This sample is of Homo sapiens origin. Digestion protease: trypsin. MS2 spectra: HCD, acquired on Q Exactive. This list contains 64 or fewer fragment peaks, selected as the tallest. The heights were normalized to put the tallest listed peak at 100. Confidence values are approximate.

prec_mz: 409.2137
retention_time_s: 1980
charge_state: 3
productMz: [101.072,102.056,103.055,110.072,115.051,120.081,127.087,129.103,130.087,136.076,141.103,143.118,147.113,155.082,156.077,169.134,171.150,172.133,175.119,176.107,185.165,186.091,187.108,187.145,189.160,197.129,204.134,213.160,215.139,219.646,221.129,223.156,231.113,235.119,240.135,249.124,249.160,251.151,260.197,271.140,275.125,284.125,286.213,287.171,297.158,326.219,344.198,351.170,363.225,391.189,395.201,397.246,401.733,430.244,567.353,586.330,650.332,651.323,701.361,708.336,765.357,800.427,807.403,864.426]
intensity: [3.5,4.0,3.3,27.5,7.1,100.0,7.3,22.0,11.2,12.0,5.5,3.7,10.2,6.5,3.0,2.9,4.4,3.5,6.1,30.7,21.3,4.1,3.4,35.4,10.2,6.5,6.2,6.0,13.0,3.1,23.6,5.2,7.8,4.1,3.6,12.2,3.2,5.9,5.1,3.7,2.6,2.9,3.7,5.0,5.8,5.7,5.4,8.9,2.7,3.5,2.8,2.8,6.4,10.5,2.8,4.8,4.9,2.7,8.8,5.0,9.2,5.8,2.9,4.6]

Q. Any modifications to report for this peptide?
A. Yes. The peptide carries the following: a diglycine remnant of ubiquitin on K7 and oxidation on M8.

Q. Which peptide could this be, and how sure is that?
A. FTIVDGK(gg)M(ox)GK (high, 99%)

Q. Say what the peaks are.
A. y1 = 147.113, y2 = 204.134, y3 = 351.170, y4²⁺ = 297.158, y5 = 650.332, y6 = 765.357, y7 = 864.426, b2 = 249.124, y1-H2O = 129.103, y1-NH3 = 130.087, y2-NH3 = 187.108, y3-CH4SO = 287.171, y5-CH4SO = 586.330, y6-CH4SO = 701.361, y7-CH4SO = 800.427, b2-H2O = 231.113, b3-H2O = 344.198, a2 = 221.129, immonium F = 120.081